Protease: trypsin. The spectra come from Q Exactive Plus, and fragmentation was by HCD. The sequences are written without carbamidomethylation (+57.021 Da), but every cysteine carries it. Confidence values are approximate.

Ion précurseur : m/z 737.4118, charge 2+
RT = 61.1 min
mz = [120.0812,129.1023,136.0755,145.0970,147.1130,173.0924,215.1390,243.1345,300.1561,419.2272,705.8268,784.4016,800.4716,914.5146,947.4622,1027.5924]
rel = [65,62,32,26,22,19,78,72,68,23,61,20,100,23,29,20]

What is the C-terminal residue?
Lysine, written K.

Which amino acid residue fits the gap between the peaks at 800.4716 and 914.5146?
Delta = 114.0430; match: asparagine (N) (residue mass 114.0429).

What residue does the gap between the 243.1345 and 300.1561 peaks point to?
Delta = 57.0216; match: glycine (G) (residue mass 57.0215).

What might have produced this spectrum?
{"LEGFLNPQIALMK": 0.99}

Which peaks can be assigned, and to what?
147.1130  y1
800.4716  y7
914.5146  y8
1027.5924  y9
243.1345  b2
300.1561  b3
129.1023  y1-H2O
215.1390  a2
120.0812  immonium F

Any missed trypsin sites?
Missed sites: 0.

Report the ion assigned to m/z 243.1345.
Peak at m/z 243.1345, assigned b2: the first 2 residues (LE), charge 1+.